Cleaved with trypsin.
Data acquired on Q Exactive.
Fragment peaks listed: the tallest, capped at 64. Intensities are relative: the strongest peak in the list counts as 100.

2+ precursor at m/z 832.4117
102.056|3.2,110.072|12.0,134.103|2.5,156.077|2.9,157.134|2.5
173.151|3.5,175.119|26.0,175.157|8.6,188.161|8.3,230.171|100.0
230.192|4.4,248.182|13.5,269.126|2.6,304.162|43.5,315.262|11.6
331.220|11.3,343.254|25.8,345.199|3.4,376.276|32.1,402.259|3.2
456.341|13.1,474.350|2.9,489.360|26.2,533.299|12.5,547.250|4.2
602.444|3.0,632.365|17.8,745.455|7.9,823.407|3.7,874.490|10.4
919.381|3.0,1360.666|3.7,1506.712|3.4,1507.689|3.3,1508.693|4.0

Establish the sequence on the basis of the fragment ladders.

At charge 2+, a precursor m/z of 832.4117 gives a neutral mass of 1662.809 Da.

The y ions, taken from the C-terminus, build up from water plus a proton (19.018):
y1 175.119: +156.101 = R
y2 304.162: +129.043 = E
y(n) 547.250: +243.088 = possibly D + Q, or E + N, or G + W
y(n) 919.381: +372.131 = an open gap
The whole peptide (MH+) lies 744.44 above the last y ion, matching an open gap

b ions: N-terminus first, starting mass one proton (1.007):
b1 331.220: +330.213 = T with the terminal +229.16
b2 402.259: +71.039 = A
b3 533.299: +131.040 = M
b4 632.365: +99.066 = V
b5 745.455: +113.090 = L/I
b6 874.490: +129.035 = E
b(n) 1360.666: +486.176 = an open gap
Beyond the last b ion, up to the whole peptide (MH+, less water): 285.14 = possibly E + R, or V + W

b 874.490 plus y 547.250 differs from the neutral mass plus two protons by 243.08 = possibly D + Q, or E + N, or G + W

The steps fix [+229.1629]-TAMVLE(243.08 Da)(243.088 Da)ER, where a mass stands for residues that they leave open. Any L could be I.

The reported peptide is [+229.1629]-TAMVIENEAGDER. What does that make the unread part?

NE accounts for the 243.08 gap (calc. 243.086).
AGD accounts for the 243.088 gap (calc. 243.086).
Peptide mass: 1662.809 Da (calculated).

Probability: 99%
Fragment ions: 102.056 is imm. E; 175.119 is y1; 230.171 is intact tag; 304.162 is y2; 331.220 is b1; 402.259 is b2; 533.299 is b3; 547.250 is y5; 632.365 is b4; 745.455 is b5; 823.407 is parent-H2O++; 874.490 is b6; 919.381 is y8; 1360.666 is b11